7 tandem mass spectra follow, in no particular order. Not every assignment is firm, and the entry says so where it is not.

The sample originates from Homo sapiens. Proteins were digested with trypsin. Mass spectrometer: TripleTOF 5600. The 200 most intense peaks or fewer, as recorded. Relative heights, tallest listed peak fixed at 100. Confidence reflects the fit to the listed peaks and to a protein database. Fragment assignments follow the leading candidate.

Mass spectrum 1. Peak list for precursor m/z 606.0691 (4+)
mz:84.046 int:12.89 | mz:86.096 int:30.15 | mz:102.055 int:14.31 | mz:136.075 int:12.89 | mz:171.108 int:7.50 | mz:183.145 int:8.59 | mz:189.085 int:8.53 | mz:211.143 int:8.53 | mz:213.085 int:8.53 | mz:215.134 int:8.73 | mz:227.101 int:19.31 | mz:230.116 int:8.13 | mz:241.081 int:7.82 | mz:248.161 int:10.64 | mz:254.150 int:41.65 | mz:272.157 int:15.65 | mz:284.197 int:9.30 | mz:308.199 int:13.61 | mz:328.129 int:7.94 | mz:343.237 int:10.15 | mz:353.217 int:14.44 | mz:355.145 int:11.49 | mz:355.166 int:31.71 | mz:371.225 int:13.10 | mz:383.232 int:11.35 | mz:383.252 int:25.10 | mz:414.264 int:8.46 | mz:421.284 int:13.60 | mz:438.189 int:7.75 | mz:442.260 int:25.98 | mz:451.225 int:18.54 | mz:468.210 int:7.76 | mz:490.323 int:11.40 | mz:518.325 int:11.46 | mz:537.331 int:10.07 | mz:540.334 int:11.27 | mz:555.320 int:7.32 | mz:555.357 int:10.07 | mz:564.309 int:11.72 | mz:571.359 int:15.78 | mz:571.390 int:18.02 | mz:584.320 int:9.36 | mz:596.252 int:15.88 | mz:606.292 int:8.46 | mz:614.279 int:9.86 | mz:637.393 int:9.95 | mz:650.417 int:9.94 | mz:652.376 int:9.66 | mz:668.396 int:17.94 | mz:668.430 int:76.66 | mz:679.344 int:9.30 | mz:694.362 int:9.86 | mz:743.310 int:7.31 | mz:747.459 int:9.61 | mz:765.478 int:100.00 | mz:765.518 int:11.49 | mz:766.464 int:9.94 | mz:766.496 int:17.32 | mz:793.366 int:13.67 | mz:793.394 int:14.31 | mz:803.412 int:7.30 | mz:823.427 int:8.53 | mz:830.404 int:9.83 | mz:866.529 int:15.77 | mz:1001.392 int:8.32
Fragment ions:
ion	m/z
imm L/I	86.096
imm E	102.055
LP internal	211.143
PE internal	227.101
y(2)	248.161
b(3)-H2O	254.150
b(3)	272.157
LVA internal	284.197
y(3)-H2O	343.237
b(4)-H2O	353.217
b(4)	371.225
y(7)++	383.252
b(5)	442.260
b(6)-H2O	537.331
b(6)	555.357
y(5)	571.390
y(6)-H2O	650.417
y(6)	668.430
y(7)-H2O	747.459
y(7)	765.478
y(8)	866.529
Leading candidate: ASLVALPEQTASEEETPPPLLTK
Chance of being right: 90%

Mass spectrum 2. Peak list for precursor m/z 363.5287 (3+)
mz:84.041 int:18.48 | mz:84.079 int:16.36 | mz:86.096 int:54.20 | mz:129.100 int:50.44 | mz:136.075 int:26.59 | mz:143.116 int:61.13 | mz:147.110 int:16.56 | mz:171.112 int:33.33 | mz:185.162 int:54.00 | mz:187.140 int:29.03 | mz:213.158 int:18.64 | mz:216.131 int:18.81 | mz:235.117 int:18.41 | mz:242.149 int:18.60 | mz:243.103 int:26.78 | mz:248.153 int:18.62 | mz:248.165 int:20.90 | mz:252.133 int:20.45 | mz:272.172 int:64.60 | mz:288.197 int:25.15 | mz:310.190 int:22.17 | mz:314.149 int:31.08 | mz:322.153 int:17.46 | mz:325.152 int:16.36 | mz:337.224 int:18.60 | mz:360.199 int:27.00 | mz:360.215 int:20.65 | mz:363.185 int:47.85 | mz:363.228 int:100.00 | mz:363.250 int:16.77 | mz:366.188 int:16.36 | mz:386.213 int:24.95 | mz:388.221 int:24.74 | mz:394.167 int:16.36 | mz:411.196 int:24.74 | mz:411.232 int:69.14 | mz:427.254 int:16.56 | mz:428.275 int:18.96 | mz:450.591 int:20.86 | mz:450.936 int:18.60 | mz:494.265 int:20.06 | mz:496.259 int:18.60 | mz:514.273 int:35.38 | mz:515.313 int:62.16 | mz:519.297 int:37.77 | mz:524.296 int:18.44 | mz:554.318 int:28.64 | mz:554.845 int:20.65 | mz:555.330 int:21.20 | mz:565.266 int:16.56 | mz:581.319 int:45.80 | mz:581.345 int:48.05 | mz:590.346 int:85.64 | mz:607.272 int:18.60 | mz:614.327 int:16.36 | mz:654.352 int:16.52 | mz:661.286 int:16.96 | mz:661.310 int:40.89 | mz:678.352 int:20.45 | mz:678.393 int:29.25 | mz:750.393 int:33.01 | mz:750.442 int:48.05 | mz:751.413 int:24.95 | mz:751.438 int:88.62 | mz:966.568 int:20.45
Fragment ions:
ion	m/z
imm K-NH3	84.079
imm L/I	86.096
imm Y	136.075
y(1)	147.110
b(2)	243.103
y(2)	248.165
PPG internal	252.133
b(3)	314.149
y(7)++	388.221
b(4)-NH3	394.167
b(4)	411.196
y(3)	411.232
y(4)	524.296
b(6)	565.266
y(5)	581.319
b(7)	678.352
y(6)	678.393
Leading candidate: NQAPPGLYTK
Chance of being right: 99%

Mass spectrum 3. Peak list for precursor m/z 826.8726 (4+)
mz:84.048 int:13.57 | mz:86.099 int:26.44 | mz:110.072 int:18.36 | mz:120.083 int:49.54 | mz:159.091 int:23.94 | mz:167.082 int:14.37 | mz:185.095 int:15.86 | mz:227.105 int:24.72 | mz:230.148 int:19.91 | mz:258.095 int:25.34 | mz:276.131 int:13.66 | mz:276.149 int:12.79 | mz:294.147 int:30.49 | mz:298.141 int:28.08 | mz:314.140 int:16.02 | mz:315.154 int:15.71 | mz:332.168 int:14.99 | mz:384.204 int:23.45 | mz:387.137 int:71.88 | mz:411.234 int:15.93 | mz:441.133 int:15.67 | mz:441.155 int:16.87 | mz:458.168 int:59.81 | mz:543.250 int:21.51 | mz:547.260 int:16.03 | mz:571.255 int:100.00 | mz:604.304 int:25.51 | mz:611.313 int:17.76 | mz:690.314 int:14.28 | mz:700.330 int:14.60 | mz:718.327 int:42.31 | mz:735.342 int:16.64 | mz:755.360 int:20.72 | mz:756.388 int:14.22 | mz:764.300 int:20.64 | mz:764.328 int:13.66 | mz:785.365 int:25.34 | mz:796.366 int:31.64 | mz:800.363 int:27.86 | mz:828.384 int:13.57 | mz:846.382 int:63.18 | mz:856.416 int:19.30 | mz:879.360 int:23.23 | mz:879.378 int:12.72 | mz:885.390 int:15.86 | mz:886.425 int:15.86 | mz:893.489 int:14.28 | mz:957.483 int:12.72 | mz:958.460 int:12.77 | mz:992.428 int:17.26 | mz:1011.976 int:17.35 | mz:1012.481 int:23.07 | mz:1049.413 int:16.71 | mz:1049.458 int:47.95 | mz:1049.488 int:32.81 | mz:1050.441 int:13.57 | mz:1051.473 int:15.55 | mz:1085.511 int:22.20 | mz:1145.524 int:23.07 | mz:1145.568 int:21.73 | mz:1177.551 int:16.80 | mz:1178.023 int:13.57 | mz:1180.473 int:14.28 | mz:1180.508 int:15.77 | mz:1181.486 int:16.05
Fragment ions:
ion	m/z
imm L/I	86.099
imm H	110.072
imm F	120.083
b(2)	258.095
PEA internal	298.141
SIM internal	332.168
b(3)	387.137
b(4)	458.168
b(5)	571.255
y(10)++	604.304
b(6)-H2O	700.330
b(6)	718.327
b(7)	846.382
Leading candidate: C(+57.02)PEALFQPC(+57.02)FLGMESC(+57.02)GIHETTFNSIMK
Chance of being right: 90%

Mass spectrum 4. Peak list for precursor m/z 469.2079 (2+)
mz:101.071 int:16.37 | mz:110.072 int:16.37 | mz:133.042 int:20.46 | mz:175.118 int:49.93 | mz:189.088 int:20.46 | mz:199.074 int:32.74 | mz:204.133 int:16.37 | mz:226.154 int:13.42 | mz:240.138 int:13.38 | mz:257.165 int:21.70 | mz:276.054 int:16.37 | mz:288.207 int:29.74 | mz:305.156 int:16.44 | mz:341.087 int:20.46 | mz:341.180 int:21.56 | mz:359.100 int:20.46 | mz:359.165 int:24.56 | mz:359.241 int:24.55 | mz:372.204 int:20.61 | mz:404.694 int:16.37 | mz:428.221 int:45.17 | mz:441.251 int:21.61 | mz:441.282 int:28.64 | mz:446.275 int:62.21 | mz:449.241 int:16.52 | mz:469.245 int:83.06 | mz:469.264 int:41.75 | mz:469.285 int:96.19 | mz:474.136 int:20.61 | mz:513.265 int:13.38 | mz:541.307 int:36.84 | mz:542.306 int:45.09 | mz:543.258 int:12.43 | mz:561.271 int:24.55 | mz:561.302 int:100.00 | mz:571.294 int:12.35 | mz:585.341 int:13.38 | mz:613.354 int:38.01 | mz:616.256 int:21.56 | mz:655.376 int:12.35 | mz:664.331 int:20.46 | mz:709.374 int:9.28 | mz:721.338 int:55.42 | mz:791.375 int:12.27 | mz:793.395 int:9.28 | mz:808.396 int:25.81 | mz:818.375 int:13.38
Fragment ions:
ion	m/z
y(1)	175.118
a(2)	189.088
b(2)-H2O	199.074
y(2)	288.207
b(3)-H2O	359.100
y(3)	359.241
y(7)++	404.694
y(4)	446.275
b(4)-H2O	474.136
y(5)	561.302
y(6)	721.338
Leading candidate: ESC(+57.02)DSALR
Chance of being right: 90%

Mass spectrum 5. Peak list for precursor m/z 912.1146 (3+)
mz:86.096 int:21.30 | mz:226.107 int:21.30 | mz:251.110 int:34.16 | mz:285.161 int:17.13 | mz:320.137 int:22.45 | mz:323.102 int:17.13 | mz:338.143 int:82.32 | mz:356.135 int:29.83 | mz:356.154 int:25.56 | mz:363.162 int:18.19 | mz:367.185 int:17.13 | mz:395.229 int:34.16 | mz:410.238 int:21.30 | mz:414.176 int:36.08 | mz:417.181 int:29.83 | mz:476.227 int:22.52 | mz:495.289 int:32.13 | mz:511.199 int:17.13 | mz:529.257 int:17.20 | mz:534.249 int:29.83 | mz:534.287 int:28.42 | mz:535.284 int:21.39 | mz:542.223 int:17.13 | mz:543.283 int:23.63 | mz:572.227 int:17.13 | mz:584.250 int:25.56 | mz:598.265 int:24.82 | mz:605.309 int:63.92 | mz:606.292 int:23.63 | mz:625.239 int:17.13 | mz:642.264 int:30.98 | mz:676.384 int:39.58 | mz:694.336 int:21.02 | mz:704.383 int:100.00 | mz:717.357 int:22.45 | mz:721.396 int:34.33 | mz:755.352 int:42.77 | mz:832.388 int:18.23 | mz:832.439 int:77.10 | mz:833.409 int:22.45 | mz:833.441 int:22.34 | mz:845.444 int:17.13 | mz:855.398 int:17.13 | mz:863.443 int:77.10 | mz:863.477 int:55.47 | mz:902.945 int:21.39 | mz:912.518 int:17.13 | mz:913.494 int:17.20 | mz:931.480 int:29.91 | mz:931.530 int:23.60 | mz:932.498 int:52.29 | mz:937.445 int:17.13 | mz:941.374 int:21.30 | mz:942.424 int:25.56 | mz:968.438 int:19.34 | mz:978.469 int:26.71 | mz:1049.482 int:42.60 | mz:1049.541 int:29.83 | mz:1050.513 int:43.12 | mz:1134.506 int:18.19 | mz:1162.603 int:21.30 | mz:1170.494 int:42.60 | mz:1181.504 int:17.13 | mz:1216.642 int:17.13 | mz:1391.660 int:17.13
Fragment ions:
ion	m/z
imm L/I	86.096
b(2)	251.110
b(3)-H2O	320.137
b(3)	338.143
y(3)	395.229
PGMQ internal	414.176
b(4)-H2O	417.181
PVAVQ internal	495.289
b(11)-H2O++	534.287
b(11)++	543.283
b(6)	605.309
PGMQNN internal	642.264
b(7)	704.383
b(8)	832.439
b(8) isotope	833.441
y(7)-H2O	845.444
y(7)	863.443
b(9)	931.480
y(8)	978.469
b(20)++	1049.482
y(10)	1162.603
Leading candidate: (+42.01)-AHSPVAVQVPGMQNNIADPEELFTK
Chance of being right: 90%

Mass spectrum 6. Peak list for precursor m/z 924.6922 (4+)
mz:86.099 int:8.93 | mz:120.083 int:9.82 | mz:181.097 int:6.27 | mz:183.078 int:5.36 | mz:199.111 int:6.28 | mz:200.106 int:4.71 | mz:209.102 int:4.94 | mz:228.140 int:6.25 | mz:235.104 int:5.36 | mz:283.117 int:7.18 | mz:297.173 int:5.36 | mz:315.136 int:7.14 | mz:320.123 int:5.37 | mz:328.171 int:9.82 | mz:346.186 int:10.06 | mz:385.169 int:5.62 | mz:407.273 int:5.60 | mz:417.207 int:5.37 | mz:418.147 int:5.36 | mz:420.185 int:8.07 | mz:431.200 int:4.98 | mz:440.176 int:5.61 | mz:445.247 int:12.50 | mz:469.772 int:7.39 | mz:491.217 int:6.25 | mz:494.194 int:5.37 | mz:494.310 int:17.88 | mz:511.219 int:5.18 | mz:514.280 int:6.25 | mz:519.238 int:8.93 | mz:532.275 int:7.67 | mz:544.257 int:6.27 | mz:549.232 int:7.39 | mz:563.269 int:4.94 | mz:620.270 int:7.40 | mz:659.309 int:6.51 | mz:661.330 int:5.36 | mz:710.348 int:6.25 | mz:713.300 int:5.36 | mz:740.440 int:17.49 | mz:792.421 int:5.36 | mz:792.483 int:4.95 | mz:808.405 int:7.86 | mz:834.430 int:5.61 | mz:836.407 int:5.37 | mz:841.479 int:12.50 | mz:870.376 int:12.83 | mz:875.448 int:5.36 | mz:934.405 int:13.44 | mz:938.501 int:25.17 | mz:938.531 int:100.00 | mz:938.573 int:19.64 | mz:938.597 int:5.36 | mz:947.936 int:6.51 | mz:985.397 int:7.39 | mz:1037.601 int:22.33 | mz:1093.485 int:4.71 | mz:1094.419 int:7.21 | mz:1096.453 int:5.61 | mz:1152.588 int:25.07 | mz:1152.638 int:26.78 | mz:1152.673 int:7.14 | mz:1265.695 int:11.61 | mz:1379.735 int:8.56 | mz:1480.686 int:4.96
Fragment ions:
ion	m/z
imm L/I	86.099
imm F	120.083
b(2)-NH3	183.078
b(2)	200.106
HA internal	209.102
b(3)	315.136
DGF internal	320.123
y(3)	407.273
VPTF internal	445.247
y(8)++	469.772
PTFVS internal	532.275
b(6)	620.270
y(6)	740.440
y(7)	841.479
b(8)	934.405
y(17)-NH3++	938.501
y(8)	938.531
y(9)	1037.601
b(19)-NH3++	1093.485
b(9)	1094.419
y(10)	1152.638
y(11)	1265.695
y(12)	1379.735
Leading candidate: AQDGFTQWC(+57.02)EQMLHALNTANNLDVPTFVSFLK
Chance of being right: 90%

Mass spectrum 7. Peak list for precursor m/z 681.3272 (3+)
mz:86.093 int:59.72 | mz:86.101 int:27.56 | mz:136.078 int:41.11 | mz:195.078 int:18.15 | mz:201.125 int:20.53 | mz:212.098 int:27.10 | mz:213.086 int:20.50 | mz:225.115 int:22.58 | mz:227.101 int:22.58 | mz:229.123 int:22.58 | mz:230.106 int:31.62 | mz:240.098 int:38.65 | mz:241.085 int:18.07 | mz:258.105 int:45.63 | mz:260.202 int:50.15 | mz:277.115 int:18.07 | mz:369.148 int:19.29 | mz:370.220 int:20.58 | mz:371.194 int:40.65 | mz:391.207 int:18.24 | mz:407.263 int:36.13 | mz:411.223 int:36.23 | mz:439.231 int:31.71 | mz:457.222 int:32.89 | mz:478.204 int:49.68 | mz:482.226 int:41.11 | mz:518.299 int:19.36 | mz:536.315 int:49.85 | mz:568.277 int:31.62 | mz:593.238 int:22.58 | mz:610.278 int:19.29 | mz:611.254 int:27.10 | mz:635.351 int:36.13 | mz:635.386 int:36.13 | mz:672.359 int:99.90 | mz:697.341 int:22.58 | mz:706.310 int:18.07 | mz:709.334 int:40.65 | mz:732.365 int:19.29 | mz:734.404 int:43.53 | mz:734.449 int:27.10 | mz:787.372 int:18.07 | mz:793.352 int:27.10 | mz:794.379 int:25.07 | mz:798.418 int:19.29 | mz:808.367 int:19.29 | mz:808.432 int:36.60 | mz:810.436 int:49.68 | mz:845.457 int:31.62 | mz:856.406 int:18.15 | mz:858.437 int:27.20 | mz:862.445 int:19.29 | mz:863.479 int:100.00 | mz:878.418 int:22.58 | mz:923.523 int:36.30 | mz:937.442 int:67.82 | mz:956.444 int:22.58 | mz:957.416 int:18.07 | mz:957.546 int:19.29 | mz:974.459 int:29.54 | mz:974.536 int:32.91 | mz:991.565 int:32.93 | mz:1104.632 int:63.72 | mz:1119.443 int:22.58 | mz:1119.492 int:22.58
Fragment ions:
ion	m/z
imm L/I	86.093
imm Y	136.078
a(2)	201.125
y(4)	478.204
y(5)	593.238
b(6)	697.341
y(6)	706.310
y(7)	793.352
b(7)	810.436
b(8)	923.523
y(9)	1119.492
Leading candidate: DLKPENLLYYSLDEDSK
Chance of being right: 55%